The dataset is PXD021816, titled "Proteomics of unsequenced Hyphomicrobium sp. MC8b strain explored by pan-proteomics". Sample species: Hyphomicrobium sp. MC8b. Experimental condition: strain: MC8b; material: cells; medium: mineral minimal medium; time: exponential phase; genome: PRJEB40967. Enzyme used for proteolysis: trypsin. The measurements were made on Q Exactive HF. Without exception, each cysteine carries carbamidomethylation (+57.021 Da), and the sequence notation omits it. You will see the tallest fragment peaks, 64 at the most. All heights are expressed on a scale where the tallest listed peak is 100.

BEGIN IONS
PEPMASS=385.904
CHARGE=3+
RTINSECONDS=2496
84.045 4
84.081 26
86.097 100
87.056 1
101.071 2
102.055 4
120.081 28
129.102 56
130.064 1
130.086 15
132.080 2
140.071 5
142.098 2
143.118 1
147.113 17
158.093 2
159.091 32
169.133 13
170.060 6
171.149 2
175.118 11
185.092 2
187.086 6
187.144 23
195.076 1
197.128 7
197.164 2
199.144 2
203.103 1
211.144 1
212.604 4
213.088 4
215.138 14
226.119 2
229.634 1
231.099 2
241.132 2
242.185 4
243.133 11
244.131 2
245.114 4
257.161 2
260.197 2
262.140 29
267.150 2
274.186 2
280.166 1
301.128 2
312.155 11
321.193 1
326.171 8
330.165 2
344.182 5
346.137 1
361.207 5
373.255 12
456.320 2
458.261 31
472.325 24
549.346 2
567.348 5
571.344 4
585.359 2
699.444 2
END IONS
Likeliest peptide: IETIKIPVDK
Assignment confidence: 0.99
Explained intensity: 67%; Backbone bonds with an ion: 8 of 9; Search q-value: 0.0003
Matched peaks:
m/z 84.045: imm(E-H2O)
m/z 84.081: imm(K-NH3)
m/z 86.097: imm(L/I)
m/z 102.055: imm(E)
m/z 129.102: y1-H2O
m/z 130.086: y1-NH3
m/z 147.113: y1
m/z 169.133: PV-CO internal
m/z 197.128: PV internal
m/z 203.103: ET-CO internal
m/z 211.144: IP internal
m/z 213.088: ET-H2O internal
m/z 215.138: a2
m/z 229.634: y4²⁺
m/z 231.099: ET internal
m/z 242.185: IK internal
m/z 243.133: b2
m/z 244.131: y2-H2O
m/z 245.114: y2-NH3
m/z 262.140: y2
m/z 312.155: PVD internal
m/z 326.171: b3-H2O
m/z 344.182: b3
m/z 361.207: y3
m/z 456.320: TIKI internal
m/z 458.261: y4
m/z 567.348: b5-H2O
m/z 571.344: y5
m/z 585.359: b5
m/z 699.444: y6